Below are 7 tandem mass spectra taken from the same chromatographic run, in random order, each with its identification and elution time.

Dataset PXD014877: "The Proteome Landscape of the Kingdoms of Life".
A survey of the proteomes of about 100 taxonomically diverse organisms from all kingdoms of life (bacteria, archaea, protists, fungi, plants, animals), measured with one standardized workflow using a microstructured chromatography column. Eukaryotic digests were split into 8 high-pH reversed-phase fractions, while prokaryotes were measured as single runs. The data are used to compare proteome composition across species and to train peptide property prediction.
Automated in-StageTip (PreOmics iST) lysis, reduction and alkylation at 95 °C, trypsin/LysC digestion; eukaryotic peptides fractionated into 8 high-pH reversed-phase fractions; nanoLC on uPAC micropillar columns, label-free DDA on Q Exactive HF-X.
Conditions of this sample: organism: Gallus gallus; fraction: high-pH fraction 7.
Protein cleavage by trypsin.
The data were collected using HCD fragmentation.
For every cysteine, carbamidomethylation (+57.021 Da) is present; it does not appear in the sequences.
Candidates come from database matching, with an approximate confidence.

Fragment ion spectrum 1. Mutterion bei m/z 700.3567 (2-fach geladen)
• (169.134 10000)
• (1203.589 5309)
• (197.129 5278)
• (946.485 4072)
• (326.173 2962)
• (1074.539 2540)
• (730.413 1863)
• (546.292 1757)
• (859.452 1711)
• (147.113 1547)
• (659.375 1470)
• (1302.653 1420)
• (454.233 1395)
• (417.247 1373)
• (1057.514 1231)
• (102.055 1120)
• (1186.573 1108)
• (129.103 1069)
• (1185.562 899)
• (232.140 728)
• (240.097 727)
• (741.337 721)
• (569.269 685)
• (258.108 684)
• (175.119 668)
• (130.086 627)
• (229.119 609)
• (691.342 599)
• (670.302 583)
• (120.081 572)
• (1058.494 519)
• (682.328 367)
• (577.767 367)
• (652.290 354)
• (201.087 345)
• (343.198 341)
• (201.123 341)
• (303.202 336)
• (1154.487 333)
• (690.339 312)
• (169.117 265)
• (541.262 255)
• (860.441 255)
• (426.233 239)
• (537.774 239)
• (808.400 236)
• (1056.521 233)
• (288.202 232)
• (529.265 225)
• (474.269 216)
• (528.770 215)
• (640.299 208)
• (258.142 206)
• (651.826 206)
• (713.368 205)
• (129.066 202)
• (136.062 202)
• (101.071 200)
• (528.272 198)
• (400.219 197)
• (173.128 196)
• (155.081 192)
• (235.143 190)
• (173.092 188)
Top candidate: PVEQSEAIENGVK (99%)
Peak assignments:
147.11 → y1
303.20 → y3
417.25 → y4
546.29 → y5
659.38 → y6
730.41 → y7
859.45 → y8
946.49 → y9
1074.54 → y10
537.77 → y10++
1203.59 → y11
1302.65 → y12
651.83 → y12++
197.13 → b2
326.17 → b3
454.23 → b4
541.26 → b5
670.30 → b6
741.34 → b7
129.10 → y1-H2O
130.09 → y1-NH3
400.22 → y4-NH3
528.27 → y5-H2O
529.27 → y5-NH3
1056.52 → y10-H2O
1057.51 → y10-NH3
528.77 → y10-H2O++
1185.56 → y11-H2O
1186.57 → y11-NH3
652.29 → b6-H2O
169.13 → a2
426.23 → a4
691.34 → p-H2O++
173.09 → internal EA-CO
201.09 → internal EA
201.12 → internal VE-CO
229.12 → internal VE
240.10 → internal EQ-H2O
258.11 → internal EQ
101.07 → Imm-Q
102.06 → Imm-E
Elution time: 57.0 minutes

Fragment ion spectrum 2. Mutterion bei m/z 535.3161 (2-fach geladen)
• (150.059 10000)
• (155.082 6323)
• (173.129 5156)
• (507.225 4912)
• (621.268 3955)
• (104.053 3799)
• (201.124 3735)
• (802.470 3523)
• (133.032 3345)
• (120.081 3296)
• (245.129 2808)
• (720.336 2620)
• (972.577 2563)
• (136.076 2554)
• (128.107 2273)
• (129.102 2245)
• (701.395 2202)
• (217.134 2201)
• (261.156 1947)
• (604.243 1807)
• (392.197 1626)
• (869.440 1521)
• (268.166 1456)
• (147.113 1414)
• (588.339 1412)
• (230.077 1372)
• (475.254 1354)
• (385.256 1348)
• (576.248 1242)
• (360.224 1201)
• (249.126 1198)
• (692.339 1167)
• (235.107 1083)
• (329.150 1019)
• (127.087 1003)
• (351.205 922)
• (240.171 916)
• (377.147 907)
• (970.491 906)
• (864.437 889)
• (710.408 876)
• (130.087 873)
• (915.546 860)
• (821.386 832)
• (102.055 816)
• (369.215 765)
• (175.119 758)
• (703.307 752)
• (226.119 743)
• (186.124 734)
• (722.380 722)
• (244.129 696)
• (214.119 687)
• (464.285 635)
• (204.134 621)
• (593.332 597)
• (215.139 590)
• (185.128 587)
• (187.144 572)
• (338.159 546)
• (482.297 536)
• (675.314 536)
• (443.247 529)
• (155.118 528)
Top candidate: PGITLLDVNK (99%)
Peak assignments:
147.11 → y1
261.16 → y2
360.22 → y3
475.25 → y4
588.34 → y5
802.47 → y7
915.55 → y8
972.58 → y9
155.08 → b2
268.17 → b3
369.22 → b4
482.30 → b5
710.41 → b7
129.10 → y1-H2O
130.09 → y1-NH3
244.13 → y2-NH3
351.21 → b4-H2O
464.29 → b5-H2O
127.09 → a2
240.17 → a3
443.25 → internal TLLD
Elution time: 165.8 minutes

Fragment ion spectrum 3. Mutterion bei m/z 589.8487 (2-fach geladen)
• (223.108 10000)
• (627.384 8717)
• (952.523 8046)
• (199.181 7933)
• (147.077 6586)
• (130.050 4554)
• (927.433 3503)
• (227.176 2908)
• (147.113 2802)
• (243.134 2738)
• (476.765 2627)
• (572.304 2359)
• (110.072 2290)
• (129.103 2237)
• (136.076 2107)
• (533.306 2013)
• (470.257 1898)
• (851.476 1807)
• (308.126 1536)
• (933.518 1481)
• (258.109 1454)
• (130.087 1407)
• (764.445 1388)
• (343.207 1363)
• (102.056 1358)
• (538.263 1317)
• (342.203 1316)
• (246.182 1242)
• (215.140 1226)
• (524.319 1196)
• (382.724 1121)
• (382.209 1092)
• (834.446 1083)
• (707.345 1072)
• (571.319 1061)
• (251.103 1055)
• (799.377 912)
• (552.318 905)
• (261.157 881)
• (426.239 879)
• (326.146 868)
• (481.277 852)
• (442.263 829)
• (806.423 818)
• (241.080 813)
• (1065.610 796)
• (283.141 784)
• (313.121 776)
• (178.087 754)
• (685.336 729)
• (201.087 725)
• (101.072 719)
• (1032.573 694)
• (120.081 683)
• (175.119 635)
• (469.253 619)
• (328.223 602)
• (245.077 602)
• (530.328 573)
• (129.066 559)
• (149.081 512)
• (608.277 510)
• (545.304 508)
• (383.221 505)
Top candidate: IITSHPGQVVK (99%)
Peak assignments:
147.11 → y1
246.18 → y2
530.33 → y5
627.38 → y6
764.45 → y7
382.72 → y7++
851.48 → y8
426.24 → y8++
952.52 → y9
476.77 → y9++
1065.61 → y10
533.31 → y10++
227.18 → b2
328.22 → b3
552.32 → b5
834.45 → b8
933.52 → b9
129.10 → y1-H2O
130.09 → y1-NH3
199.18 → a2
524.32 → a5
215.14 → internal IT
283.14 → internal PGQ
326.15 → internal TSH
382.21 → internal PGQV
481.28 → internal PGQVV
101.07 → Imm-Q
110.07 → Imm-H
Elution time: 80.1 minutes

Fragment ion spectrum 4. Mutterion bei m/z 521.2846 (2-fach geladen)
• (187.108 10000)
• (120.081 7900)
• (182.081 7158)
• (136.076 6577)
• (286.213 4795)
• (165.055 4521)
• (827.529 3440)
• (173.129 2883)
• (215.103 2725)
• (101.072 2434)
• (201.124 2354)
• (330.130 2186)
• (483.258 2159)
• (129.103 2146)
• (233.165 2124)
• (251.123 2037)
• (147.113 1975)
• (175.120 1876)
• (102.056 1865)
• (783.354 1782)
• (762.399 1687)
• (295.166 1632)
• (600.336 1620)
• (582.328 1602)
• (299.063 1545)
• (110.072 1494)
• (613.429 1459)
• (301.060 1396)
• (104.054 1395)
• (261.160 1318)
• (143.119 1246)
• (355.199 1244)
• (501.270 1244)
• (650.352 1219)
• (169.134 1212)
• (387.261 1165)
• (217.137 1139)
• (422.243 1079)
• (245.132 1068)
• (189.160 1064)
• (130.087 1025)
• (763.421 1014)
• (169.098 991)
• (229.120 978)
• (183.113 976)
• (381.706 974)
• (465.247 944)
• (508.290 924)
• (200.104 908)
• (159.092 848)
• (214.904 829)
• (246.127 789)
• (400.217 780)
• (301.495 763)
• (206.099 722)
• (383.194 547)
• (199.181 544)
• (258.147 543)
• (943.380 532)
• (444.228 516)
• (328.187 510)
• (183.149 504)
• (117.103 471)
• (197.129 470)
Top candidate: TVQTAVFLY (99%)
Peak assignments:
182.08 → y1
295.17 → y2
201.12 → b2
501.27 → b5
600.34 → b6
183.11 → b2-H2O
483.26 → b5-H2O
582.33 → b6-H2O
173.13 → a2
400.22 → internal VQTA
101.07 → Imm-Q
120.08 → Imm-F
136.08 → Imm-Y
Elution time: 144.6 minutes

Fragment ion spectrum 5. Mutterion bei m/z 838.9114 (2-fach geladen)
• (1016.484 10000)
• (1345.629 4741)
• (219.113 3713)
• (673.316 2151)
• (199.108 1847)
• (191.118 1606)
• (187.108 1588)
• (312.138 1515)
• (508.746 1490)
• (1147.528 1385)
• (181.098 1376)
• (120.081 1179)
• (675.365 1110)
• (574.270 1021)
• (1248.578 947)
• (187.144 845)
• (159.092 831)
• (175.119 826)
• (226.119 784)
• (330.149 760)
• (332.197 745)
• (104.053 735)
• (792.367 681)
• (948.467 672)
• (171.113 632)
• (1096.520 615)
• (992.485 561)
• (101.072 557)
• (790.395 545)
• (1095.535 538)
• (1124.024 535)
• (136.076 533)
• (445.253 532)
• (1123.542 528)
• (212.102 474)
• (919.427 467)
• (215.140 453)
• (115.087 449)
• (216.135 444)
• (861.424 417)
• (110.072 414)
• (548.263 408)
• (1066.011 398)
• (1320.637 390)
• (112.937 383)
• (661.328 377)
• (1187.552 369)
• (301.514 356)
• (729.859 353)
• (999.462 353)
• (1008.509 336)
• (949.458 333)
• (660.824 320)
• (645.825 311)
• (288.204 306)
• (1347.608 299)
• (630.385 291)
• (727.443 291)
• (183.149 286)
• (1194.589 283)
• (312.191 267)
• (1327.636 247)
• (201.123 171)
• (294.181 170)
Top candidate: AFLPTMPEDMVAQAR (99%)
Peak assignments:
175.12 → y1
445.25 → y4
675.37 → y6
790.40 → y7
919.43 → y8
1016.48 → y9
508.75 → y9++
1147.53 → y10
574.27 → y10++
1248.58 → y11
1345.63 → y12
673.32 → y12++
729.86 → y13++
219.11 → b2
332.20 → b3
999.46 → y9-NH3
191.12 → a2
171.11 → internal VA
181.10 → internal PT-H2O
199.11 → internal PT
294.18 → internal LPT-H2O
312.14 → internal PTM-H2O
312.19 → internal LPT
330.15 → internal PTM
101.07 → Imm-Q
104.05 → Imm-M
120.08 → Imm-F
Elution time: 154.2 minutes

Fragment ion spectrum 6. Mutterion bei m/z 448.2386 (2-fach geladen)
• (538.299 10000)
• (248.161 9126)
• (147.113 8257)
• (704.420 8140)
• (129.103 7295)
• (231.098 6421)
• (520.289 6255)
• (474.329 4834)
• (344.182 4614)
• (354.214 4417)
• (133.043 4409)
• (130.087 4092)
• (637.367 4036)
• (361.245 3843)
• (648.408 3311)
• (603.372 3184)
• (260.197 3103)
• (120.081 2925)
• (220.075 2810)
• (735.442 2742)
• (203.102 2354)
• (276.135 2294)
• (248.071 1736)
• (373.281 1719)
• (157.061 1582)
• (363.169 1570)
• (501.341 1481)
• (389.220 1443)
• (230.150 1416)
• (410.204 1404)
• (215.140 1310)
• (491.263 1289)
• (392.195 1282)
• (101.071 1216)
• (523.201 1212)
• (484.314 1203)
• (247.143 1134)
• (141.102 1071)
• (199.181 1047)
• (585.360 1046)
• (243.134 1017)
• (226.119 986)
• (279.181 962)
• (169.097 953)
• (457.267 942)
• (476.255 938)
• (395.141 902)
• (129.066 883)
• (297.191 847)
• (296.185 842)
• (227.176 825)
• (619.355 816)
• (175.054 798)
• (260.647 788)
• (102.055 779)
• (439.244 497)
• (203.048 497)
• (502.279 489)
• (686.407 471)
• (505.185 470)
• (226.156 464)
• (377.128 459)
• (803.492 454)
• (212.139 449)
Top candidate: CSFQILK (90%) / CSFQLLK (10%)
Leucine and isoleucine cannot be told apart here.
Peak assignments for the leading candidate:
147.11 → y1
260.20 → y2
373.28 → y3
501.34 → y4
648.41 → y5
735.44 → y6
248.07 → b2
395.14 → b3
523.20 → b4
129.10 → y1-H2O
130.09 → y1-NH3
484.31 → y4-NH3
377.13 → b3-H2O
505.19 → b4-H2O
133.04 → a1
220.08 → a2
363.17 → internal SFQ
389.22 → internal FQI
101.07 → Imm-Q
120.08 → Imm-F
Elution time: 92.2 minutes

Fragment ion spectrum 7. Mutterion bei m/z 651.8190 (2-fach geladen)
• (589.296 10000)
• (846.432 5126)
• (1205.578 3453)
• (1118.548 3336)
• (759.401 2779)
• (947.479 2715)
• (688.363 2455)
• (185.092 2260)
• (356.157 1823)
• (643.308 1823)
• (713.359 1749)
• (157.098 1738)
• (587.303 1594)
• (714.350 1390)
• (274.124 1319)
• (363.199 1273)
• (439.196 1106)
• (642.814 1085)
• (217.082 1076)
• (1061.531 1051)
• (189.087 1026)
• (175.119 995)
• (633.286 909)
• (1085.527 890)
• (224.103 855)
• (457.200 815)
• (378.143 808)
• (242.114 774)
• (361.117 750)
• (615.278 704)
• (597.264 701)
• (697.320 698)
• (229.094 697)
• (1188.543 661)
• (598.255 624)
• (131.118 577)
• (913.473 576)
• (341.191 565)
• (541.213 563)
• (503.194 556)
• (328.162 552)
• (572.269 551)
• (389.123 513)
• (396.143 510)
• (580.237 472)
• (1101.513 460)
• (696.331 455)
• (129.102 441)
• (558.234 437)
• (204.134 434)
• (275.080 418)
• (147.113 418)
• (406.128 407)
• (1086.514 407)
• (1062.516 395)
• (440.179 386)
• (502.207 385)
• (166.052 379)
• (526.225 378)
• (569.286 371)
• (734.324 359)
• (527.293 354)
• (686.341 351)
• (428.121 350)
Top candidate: PSGNTSAVPETSR (99%)
Peak assignments:
175.12 → y1
363.20 → y3
589.30 → y5
688.36 → y6
759.40 → y7
846.43 → y8
947.48 → y9
1061.53 → y10
1118.55 → y11
1205.58 → y12
185.09 → b2
242.11 → b3
356.16 → b4
457.20 → b5
615.28 → b7
714.35 → b8
572.27 → y5-NH3
1101.51 → y11-NH3
1188.54 → y12-NH3
224.10 → b3-H2O
439.20 → b5-H2O
440.18 → b5-NH3
526.23 → b6-H2O
597.26 → b7-H2O
598.26 → b7-NH3
696.33 → b8-H2O
697.32 → b8-NH3
157.10 → a2
328.16 → a4
642.81 → p-H2O++
643.31 → p-NH3++
189.09 → internal TS
Elution time: 34.0 minutes